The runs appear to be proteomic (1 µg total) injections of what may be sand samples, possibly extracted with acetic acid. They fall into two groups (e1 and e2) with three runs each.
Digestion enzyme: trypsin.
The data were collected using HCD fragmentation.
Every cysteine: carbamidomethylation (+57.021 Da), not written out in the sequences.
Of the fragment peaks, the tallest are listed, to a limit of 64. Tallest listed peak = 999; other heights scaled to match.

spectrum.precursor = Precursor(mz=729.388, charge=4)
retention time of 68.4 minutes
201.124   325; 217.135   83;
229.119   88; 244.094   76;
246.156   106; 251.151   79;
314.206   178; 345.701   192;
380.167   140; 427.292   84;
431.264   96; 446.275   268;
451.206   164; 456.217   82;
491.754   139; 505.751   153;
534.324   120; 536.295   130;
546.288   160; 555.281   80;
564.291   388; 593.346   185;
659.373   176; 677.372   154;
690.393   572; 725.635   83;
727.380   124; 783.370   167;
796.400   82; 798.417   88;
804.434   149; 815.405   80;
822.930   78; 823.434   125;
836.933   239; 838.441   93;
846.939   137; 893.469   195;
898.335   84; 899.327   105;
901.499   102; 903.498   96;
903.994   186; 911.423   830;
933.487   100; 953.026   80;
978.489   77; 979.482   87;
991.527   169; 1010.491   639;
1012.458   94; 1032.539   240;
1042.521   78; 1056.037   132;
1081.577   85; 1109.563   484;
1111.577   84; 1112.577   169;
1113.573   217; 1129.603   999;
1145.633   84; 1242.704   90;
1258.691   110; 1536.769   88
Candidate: GAGDRPIEDVVIANAGHIPVENPFTVAR (99%)
Modified residues: none; Formula: C128H204N38O40; Calculated monoisotopic mass: 2913.5097 Da; Backbone bonds with an ion: 14 of 27; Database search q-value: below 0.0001; Neutral mass: 2913.523 Da
Annotated peaks: 201.124 int. TV, 229.119 int. VE, 244.094 int. EN, 246.156 y2, 251.151 int. HI, 345.701 y6++, 380.167 int. NAGH, 446.275 y4, 456.217 b9++, 505.751 b10++, 546.288 b11-H2O++, 555.281 b11++, 593.346 y5, 690.393 y6, 796.400 b8, 804.434 y7, 836.933 b17++, 838.441 y16-NH3++, 846.939 y16++, 893.469 b18++, 903.498 y17++, 903.994 y17++ M+1, 911.423 b9, 933.487 y8, 953.026 y18++, 991.527 b20++, 1010.491 b10, 1032.539 y9, 1056.037 b21++, 1109.563 b11, 1111.577 y10-H2O, 1112.577 y10-NH3, 1113.573 y10-NH3 M+1, 1129.603 y10, 1242.704 y11